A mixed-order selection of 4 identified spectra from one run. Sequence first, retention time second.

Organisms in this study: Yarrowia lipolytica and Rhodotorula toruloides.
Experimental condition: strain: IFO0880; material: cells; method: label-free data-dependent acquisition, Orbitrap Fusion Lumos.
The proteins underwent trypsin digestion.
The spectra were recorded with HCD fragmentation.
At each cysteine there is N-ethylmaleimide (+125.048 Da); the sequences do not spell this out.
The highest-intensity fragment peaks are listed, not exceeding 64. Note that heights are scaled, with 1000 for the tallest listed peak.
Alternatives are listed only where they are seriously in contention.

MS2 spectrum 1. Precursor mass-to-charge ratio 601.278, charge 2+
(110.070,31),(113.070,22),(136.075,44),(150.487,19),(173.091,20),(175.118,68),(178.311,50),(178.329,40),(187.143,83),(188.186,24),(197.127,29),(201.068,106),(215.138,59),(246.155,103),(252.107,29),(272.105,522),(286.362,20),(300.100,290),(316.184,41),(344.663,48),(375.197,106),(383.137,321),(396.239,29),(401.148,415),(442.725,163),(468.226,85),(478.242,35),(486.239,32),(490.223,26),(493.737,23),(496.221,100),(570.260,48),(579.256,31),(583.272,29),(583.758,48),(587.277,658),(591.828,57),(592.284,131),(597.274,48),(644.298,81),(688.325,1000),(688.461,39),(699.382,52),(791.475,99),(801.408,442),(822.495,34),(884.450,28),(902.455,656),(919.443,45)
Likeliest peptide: CATITPDEAR - secure
Explained peaks:
- y1, 175.118
- y2, 246.155
- y3, 375.197
- y4, 490.223
- y5, 587.277
- y6, 688.325
- y6^2, 344.663
- y7, 801.408
- y8, 902.455
- b2, 300.100
- b3, 401.148
- y8-H2O, 884.450
- y8-H2O^2, 442.725
- y9-H2O^2, 478.242
- b3-H2O, 383.137
- b4-H2O, 496.221
- b5-H2O, 597.274
- a1, 201.068
- a2, 272.105
- internal AT, 173.091
- internal TI-CO, 187.143
- internal TI-H2O, 197.127
- internal TI, 215.138
- internal TIT, 316.184
Retention time: 39.5 min

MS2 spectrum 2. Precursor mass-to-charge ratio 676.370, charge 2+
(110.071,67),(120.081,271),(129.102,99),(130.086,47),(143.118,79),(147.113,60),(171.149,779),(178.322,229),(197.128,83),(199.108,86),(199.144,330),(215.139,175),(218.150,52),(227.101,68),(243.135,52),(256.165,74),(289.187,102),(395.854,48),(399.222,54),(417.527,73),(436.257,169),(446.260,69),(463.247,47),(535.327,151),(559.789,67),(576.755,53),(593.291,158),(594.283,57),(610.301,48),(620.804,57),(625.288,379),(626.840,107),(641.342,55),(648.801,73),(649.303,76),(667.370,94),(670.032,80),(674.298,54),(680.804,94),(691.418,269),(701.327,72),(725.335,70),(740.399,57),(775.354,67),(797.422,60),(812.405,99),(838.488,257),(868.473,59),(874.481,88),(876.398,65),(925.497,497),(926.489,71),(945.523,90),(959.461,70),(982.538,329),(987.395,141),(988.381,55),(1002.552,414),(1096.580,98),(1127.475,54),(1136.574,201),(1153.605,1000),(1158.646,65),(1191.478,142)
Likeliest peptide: VVGNGSFGVVFAAK - secure
Explained peaks:
- y1, 147.113
- y2, 218.150
- y3, 289.187
- y4, 436.257
- y5, 535.327
- y7, 691.418
- y8, 838.488
- y10, 982.538
- y11, 1096.580
- y12, 1153.605
- y13^2, 626.840
- b2, 199.144
- b3, 256.165
- y1-H2O, 129.102
- y1-NH3, 130.086
- y12-NH3, 1136.574
- b8-NH3, 701.327
- a2, 171.149
- precursor-H2O^2, 667.370
- imm(F), 120.081
Likely also present: LRDQAGVGAGVGADSLLALDK, charge 3, m/z 676.03; its peaks: y4 446.260, b6 641.342, y9 945.523, y10 1002.552, y12 1158.646
Retention time: 64.6 min

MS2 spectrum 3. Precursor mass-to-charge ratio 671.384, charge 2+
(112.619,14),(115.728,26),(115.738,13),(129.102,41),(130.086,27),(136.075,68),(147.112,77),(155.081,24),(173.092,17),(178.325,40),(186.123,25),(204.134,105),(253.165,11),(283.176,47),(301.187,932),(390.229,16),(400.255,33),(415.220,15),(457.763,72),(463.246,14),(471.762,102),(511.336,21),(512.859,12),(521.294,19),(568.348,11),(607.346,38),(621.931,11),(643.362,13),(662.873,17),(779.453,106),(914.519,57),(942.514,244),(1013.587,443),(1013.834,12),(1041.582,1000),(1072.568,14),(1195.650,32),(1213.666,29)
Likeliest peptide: IRIQGPNYVPGK - secure
Explained peaks:
- y1, 147.112
- y2, 204.134
- y3, 301.187
- y4, 400.255
- y10, 1072.568
- b4, 511.336
- b5, 568.348
- b7, 779.453
- b7^2, 390.229
- b8, 942.514
- b8^2, 471.762
- b9, 1041.582
- b9^2, 521.294
- b11, 1195.650
- y1-H2O, 129.102
- y1-NH3, 130.086
- y2-H2O, 186.123
- y3-H2O, 283.176
- b2-NH3, 253.165
- b8-NH3^2, 463.246
- a8, 914.519
- a9, 1013.587
- precursor-NH3^2, 662.873
- internal GP, 155.081
- imm(Y), 136.075
Retention time: 39.7 min

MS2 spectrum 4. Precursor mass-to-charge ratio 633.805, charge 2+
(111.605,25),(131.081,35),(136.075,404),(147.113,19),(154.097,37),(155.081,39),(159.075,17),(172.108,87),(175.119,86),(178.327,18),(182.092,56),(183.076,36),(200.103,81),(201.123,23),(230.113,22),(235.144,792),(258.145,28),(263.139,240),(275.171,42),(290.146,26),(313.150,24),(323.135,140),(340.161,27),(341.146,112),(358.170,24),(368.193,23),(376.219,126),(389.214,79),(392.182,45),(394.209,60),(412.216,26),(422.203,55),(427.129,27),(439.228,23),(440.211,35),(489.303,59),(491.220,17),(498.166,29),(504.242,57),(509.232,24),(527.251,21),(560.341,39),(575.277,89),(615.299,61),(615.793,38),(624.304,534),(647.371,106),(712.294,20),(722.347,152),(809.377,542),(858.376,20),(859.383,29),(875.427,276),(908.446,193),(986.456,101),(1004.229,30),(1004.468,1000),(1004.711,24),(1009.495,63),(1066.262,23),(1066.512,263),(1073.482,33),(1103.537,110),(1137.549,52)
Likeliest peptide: YVECSALTQK - secure
Explained peaks:
- y1, 147.113
- y2, 275.171
- y3, 376.219
- y4, 489.303
- y5, 560.341
- y6, 647.371
- y7, 875.427
- y8, 1004.468
- y9, 1103.537
- b2, 263.139
- b3, 392.182
- y2-NH3, 258.145
- y8-H2O, 986.456
- a2, 235.144
- internal SA-CO, 131.081
- internal SA, 159.075
- internal TQ, 230.113
- imm(Y), 136.075
Likely also present: QAGTVSFADVDR, charge 2, m/z 633.31; its peaks: y1 175.119, b2 200.103, y2 290.146, b4 358.170, y3 389.214, y4 504.242, y5 575.277, y6 722.347, y7 809.377, y8 908.446, y9 1009.495, y10 1066.512, y11 1137.549
Retention time: 44.9 min